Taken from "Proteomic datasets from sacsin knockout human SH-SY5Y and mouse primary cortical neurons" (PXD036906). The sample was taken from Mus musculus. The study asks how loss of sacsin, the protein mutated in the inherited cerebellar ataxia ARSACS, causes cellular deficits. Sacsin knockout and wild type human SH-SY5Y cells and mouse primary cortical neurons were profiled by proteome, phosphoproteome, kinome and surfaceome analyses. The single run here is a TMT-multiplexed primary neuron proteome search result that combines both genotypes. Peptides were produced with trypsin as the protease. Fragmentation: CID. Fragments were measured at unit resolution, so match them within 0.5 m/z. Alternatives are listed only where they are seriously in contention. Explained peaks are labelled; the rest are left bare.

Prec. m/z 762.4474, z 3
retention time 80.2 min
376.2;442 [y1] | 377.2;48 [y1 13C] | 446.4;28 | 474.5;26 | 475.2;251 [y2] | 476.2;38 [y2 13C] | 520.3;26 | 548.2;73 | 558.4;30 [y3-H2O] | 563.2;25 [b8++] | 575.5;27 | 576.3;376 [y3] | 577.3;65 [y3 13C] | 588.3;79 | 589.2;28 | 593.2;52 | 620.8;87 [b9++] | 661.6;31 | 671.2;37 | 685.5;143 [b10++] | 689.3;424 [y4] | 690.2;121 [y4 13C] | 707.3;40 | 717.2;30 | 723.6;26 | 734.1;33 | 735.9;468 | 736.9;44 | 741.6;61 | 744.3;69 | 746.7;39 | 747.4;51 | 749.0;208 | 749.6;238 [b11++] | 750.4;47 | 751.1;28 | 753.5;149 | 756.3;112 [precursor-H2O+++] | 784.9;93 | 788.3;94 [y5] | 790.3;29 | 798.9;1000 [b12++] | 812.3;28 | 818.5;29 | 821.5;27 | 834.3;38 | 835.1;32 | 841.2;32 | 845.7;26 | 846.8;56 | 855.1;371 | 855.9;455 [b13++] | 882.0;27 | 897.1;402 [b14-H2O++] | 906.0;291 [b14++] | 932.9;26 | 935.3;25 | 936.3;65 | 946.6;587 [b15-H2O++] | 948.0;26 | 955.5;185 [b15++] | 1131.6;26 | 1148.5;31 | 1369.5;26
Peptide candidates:
1. (tmt)-LLHQLGFSDEQVLTVK(tmt), 99%
Mods: a TMT 6/10/11-plex tag on the N-terminus and a TMT 6/10/11-plex tag on K16; Mass error: +0.3 ppm; Explained intensity: 67%; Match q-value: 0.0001; Protein's organism: Mus musculus; Neutral mass: 2284.320 Da